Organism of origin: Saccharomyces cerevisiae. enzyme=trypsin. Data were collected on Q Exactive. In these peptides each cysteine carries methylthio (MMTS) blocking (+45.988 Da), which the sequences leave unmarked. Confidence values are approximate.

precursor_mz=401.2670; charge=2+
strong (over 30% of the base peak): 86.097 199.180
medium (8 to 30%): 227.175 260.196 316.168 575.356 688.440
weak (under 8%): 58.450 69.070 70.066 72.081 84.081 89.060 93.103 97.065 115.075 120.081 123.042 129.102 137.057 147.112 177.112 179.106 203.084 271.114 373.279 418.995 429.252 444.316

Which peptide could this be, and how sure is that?
ILMALLK
How sure: 0.99

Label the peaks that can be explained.
84.08 Imm-K-NH3, 86.10 Imm-L/I, 129.10 y1-H2O, 147.11 y1, 199.18 a2, 203.08 internal MA, 227.18 b2, 260.20 y2, 316.17 internal LMA, 373.28 y3, 429.25 b4, 444.32 y4, 575.36 y5, 688.44 y6